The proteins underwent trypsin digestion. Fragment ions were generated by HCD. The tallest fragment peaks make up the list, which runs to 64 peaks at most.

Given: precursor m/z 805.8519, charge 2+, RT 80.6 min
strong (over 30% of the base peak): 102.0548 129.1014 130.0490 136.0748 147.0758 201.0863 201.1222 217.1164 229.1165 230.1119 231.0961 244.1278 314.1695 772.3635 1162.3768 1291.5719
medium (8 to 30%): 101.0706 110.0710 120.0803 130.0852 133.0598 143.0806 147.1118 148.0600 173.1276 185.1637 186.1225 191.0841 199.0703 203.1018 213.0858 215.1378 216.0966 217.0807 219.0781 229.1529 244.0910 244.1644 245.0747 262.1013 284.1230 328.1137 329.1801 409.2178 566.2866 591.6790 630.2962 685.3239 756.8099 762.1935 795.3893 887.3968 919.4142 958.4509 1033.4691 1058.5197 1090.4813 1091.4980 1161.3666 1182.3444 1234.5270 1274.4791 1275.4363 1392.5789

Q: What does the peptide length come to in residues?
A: It has 15 residues.

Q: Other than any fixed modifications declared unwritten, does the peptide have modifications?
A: Nope.

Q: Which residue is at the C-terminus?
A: R, arginine.

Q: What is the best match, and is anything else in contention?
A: SMTGGSGNFSFEFSR
Conf.: 99%

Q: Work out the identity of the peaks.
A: y3 (409.2178) | y5 (685.3239) | y6 (772.3635) | y7 (919.4142) | y8 (1033.4691) | y9 (1090.4813) | y11 (1234.5270) | y12 (1291.5719) | b2 (219.0781) | a2 (191.0841) | immonium E (102.0548) | immonium F (120.0803)

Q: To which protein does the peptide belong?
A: Elongation factor G (GXM18_04215, A0ABX6J3W9), residues 659 to 673.